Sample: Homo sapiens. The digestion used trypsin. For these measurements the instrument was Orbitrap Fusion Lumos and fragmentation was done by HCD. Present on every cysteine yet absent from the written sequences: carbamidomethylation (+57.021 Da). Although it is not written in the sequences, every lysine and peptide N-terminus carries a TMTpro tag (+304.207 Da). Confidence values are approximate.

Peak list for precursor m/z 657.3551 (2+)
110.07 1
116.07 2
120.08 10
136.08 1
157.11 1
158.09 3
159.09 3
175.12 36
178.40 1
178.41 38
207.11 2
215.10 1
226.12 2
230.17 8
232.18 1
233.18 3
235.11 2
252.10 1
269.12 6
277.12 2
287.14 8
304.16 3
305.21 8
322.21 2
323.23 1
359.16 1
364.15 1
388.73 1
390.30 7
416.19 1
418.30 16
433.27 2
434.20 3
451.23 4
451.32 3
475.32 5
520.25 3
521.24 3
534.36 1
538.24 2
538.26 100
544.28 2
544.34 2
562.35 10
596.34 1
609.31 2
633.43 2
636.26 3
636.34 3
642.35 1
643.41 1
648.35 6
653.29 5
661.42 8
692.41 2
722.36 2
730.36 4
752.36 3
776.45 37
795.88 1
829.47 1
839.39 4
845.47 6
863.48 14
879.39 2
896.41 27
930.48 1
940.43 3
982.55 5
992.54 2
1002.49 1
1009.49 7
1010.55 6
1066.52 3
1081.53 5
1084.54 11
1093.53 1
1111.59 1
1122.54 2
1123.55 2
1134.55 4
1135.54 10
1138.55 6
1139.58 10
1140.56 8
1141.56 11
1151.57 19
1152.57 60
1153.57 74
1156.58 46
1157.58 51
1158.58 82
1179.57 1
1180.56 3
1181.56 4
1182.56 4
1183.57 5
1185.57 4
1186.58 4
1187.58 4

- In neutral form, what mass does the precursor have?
  The value is 1312.696 Da, the product of (m/z − 1.00728) and 2.

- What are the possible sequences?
  LGSVDSFER
Posterior probability: 99%

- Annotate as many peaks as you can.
  * 538.26 = y4
* 776.45 = b5
* 175.12 = y1
* 896.41 = y8
* 418.30 = b1
* 863.48 = b6
* 562.35 = b3
* 120.08 = imm F
* 305.21 = whole tag
* 287.14 = y2-NH3
* 661.42 = b4
* 390.30 = a1
* 845.47 = b6-H2O
* 648.35 = precursor-H2O²⁺
* 1010.55 = b7
* 653.29 = y5
* 982.55 = a7
* 475.32 = b2
* 839.39 = y7
* 451.23 = y3
* 158.09 = y1-NH3
* 304.16 = y2
* 434.20 = y3-NH3
* 520.25 = y4-H2O
* 636.26 = y5-NH3
* 521.24 = y4-NH3
* 752.36 = y6
* 992.54 = b7-H2O
* 633.43 = a4
* 544.34 = b3-H2O
* 879.39 = y8-NH3
* 643.41 = b4-H2O
* 364.15 = internal SFE
* 534.36 = a3
* 157.11 = y1-H2O
* 359.16 = internal GSVD

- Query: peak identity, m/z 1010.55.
  Peak at m/z 1010.55, assigned b7: the first 7 residues (LGSVDSF), charge 1+.

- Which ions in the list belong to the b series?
  b1, b2, b3, b4, b5, b6 and b7.

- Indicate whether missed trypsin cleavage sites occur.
  Zero missed sites.

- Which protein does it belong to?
  TBC1 domain family member 4 (TBC1D4, O60343), residues 586 to 594.